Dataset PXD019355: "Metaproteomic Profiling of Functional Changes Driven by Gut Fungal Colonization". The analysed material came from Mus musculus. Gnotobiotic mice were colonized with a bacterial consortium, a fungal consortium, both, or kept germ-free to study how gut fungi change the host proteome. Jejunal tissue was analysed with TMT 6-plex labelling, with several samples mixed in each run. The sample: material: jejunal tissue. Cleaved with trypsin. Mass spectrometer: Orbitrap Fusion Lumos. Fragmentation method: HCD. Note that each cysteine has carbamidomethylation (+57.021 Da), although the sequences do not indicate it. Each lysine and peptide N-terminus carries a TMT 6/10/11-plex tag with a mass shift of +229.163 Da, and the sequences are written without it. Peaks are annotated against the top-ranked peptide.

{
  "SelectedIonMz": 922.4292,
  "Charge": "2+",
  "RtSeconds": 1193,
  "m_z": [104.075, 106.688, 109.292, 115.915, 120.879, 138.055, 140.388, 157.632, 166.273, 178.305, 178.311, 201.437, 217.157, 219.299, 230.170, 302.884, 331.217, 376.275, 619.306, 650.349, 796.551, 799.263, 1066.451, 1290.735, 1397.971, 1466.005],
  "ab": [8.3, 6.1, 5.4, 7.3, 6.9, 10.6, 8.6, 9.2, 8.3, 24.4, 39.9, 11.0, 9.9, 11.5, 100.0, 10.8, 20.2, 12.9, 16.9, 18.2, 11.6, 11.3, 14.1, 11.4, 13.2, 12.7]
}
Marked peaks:
230.170  cleaved tag
331.217  b1
376.275  y1
619.306  b3
650.349  y3
1066.451  b7
ID: TQCCTGEQCNK
Probability correct: 99%
Mods: only the fixed ones; Monoisotopic mass: 1842.8428 Da; Matched intensity: 43%; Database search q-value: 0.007; Protein match: EP1 (Lypd8l, Q6YI28); Precursor neutral mass: 1842.844 Da